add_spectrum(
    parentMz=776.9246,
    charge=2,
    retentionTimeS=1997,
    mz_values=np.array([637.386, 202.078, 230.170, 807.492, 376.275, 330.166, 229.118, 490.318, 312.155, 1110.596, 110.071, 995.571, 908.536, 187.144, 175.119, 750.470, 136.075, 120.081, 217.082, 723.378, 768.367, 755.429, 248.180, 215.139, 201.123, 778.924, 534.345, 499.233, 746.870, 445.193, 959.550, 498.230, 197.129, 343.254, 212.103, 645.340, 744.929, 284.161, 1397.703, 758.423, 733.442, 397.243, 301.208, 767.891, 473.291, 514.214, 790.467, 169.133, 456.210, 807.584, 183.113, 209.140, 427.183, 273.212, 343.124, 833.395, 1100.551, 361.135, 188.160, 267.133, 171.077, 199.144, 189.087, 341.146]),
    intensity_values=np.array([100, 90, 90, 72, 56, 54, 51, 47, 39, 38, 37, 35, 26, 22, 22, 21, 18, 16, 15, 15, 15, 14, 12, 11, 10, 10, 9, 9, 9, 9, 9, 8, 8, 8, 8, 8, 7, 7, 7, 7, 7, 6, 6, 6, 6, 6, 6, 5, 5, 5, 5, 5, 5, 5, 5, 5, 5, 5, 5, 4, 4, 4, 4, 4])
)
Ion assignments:
376.275: y_1 +K[+229.1629]
490.318: y_2 +N
637.386: y_3 +F
750.470: y_4 +I
807.492: y_5 +G
908.536: y_6 +T
995.571: y_7 +S
1110.596: y_8 +D
229.118: b_2 +ID
330.166: b_3 +T
473.291: y_2-NH3
733.442: y_4-NH3
790.467: y_5-NH3
312.155: b_3-H2O
201.123: a_2
171.077: internal ST-H2O
187.144: internal TL-CO
189.087: internal ST
197.129: internal TL-H2O
215.139: internal TL
217.082: internal DT
361.135: internal DSTG
445.193: internal DTLD
120.081: F immonium
230.170: cleaved tag
Matches: {"IDTLDSTGIFNK[+229.1629]": "firm"}
Modifications: a TMT 6/10/11-plex tag on K12
Calculated mass: 1551.8347 Da
Intensity explained: 64%
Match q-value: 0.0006
Observed mass: 1551.835 Da

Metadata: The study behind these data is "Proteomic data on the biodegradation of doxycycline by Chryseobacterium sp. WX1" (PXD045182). This one is from Chryseobacterium sp. P567. Sample conditions: strain: WX1; material: cells; time: 24 h; medium: doxycycline degradation medium. Digested with trypsin. Acquired on Orbitrap Exploris 480 with HCD.